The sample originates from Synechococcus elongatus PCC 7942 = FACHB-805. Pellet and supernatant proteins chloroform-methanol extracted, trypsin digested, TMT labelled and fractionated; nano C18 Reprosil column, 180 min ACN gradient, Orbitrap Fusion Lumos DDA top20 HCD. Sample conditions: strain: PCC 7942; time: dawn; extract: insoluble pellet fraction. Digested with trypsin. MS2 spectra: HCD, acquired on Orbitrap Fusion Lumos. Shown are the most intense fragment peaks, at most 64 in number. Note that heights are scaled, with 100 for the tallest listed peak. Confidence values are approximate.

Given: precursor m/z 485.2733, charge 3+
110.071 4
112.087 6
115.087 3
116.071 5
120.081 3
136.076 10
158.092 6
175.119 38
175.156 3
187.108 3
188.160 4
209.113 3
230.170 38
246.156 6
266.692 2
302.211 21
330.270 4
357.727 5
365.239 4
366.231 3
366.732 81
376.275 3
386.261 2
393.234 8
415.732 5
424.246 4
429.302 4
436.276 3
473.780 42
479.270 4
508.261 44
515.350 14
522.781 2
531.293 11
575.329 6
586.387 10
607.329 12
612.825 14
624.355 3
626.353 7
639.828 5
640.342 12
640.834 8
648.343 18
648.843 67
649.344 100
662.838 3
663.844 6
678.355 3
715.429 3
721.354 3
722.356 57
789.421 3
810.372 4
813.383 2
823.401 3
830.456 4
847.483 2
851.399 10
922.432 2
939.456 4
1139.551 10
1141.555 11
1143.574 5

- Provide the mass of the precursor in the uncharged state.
  A neutral mass of 1452.798 Da follows from (m/z − 1.00728) × 3.

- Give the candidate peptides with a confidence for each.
  (+229.16)-YDVDEAK(+229.16)R 0.99

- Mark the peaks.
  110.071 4 unknown
112.087 6 R-NH3 immonium
115.087 3 unknown
116.071 5 unknown
120.081 3 unknown
136.076 10 Y immonium
158.092 6 y1-NH3
175.119 38 y1
175.156 3 unknown
187.108 3 unknown
188.160 4 unknown
209.113 3 unknown
230.170 38 whole tag
246.156 6 unknown
266.692 2 y2++
302.211 21 y3++
330.270 4 unknown
357.727 5 y4-H2O++
365.239 4 a1
366.231 3 unknown
366.732 81 y4++
376.275 3 unknown
386.261 2 unknown
393.234 8 b1
415.732 5 y5-NH3++
424.246 4 y5++
429.302 4 AK(+229.16) internal
436.276 3 unknown
473.780 42 y6++
479.270 4 p-H2O+++
508.261 44 b2
515.350 14 y2-NH3
522.781 2 y7-NH3++
531.293 11 y7++
575.329 6 unknown
586.387 10 y3-NH3
607.329 12 b3
612.825 14 unknown
624.355 3 unknown
626.353 7 unknown
639.828 5 unknown
640.342 12 unknown
640.834 8 unknown
648.343 18 unknown
648.843 67 unknown
649.344 100 unknown
662.838 3 unknown
663.844 6 unknown
678.355 3 unknown
715.429 3 y4-NH3
721.354 3 unknown
722.356 57 b4
789.421 3 unknown
810.372 4 unknown
813.383 2 unknown
823.401 3 a5
830.456 4 y5-NH3
847.483 2 y5
851.399 10 b5
922.432 2 b6
939.456 4 unknown
1139.551 10 unknown
1141.555 11 unknown
1143.574 5 unknown